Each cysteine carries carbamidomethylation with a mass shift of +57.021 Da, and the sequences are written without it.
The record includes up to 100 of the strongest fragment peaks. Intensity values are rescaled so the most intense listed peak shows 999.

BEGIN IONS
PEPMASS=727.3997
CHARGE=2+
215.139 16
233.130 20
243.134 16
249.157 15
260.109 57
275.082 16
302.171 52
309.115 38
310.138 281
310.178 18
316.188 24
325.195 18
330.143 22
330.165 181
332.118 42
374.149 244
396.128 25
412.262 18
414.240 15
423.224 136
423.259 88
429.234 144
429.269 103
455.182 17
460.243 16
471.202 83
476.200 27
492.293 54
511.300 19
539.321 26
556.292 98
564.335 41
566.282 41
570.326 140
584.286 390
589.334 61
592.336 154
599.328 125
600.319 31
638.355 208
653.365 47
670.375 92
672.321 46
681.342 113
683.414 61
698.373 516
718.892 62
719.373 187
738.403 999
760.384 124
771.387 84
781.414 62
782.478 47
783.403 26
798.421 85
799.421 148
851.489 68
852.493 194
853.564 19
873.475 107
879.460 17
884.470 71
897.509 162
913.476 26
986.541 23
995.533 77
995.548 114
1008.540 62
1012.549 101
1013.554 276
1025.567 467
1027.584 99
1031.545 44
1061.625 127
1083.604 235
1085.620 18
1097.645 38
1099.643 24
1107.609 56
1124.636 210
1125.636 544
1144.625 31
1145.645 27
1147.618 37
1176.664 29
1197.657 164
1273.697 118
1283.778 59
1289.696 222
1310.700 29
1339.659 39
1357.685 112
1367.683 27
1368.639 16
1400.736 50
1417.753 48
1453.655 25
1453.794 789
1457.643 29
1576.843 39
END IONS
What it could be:
1) DK(+86.04)VQDVLFLYK, fairly high
PTMs: hydroxyisobutyrylation on K2
Formula: C69H108N14O20
Error: -1.1 ppm
Intensity explained: 26%
Source protein: Protein FAM234A (Fam234a, Q8C0Z1)
Position in protein: 103-113
Taxon: Mus musculus
Measured neutral mass: 1452.785 Da
Residues the ladder does not order: D1-K2, Y10-K11
Annotated peaks:
a2: 302.17
y2: 310.18
b2: 330.17
y3: 423.26
b3: 429.23
y4: 570.33
b5: 672.32
y5: 683.41
prec-NH3++: 718.89
b6: 771.39
y6: 782.48
b7: 884.47
y7: 897.51
y8-NH3: 1008.54
y8: 1025.57
b8: 1031.55
y9-NH3: 1107.61
y9: 1124.64
b9: 1144.63
prec: 1453.79

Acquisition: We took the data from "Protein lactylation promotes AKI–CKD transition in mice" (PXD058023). The analysed material came from Mus musculus. Proteolytic enzyme: trypsin. Mass spectrometer: timsTOF Pro. Multiply charged fragments may be listed at their singly charged m/z, since the data were charge-deconvoluted.